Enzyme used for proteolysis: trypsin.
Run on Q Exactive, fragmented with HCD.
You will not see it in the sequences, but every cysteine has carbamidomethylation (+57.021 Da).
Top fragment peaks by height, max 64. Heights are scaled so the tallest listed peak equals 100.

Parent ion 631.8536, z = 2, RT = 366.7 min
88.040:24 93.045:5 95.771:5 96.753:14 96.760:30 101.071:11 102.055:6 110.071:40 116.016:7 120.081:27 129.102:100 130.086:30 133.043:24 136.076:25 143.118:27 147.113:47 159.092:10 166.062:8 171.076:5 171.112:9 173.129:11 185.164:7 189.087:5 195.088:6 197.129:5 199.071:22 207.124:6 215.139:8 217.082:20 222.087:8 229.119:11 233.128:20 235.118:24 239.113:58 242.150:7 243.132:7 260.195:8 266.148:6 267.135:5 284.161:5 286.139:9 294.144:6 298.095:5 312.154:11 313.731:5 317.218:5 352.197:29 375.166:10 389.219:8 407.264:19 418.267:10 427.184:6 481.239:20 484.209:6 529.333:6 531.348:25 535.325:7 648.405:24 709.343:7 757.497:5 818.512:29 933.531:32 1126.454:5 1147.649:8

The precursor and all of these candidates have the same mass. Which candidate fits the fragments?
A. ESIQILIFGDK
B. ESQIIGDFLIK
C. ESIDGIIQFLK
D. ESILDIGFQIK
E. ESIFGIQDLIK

Option C, ESIDGIIQFLK. For the b and y ions, the match counts are 3 for A, 3 for B, 8 for C, 5 for D and 4 for E.

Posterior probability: 0.99
Peaks accounted for:
88.040 → Imm-D
101.071 → Imm-Q
102.055 → a1
120.081 → Imm-F
129.102 → y1-H2O
130.086 → y1-NH3
147.113 → y1
189.087 → a2
199.071 → b2-H2O
217.082 → b2
260.195 → y2
286.139 → IDG internal
312.154 → b3-H2O
389.219 → IQF internal
407.264 → y3
427.184 → b4-H2O
484.209 → b5-H2O
535.325 → y4
648.405 → y5
818.512 → y7
933.531 → y8
Likely interfering peptide: THLELDNCANPHCITVKPYNQILTGIK/5 at m/z 630.72, with b2 239.113, y3 317.218, b3 352.197, y4 418.267, b4 481.239, y5 531.348